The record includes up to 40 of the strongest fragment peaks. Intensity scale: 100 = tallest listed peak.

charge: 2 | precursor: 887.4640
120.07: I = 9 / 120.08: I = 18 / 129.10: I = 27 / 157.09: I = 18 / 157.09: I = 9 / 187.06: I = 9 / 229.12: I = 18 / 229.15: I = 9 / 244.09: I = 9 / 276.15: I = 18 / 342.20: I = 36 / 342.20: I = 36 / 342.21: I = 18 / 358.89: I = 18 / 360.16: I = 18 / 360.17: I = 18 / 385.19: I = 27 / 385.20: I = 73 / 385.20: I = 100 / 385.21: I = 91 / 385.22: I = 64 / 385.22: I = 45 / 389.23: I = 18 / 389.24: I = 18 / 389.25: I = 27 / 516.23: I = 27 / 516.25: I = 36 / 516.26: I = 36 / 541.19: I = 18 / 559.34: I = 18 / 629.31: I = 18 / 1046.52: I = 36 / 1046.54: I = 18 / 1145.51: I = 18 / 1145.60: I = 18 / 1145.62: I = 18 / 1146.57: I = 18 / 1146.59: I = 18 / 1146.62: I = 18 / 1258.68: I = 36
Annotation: b3 (385.21), y3 (389.24), b4 (516.25), y5 (559.34)
Proposed sequence: [+43.0058]-LIDMIVEQDDAVLEK (prob. 40%)

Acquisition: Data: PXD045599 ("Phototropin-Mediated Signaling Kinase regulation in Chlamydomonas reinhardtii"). The specimen is from Chlamydomonas reinhardtii. Cleaved with trypsin. Instrument of acquisition: TripleTOF 5600.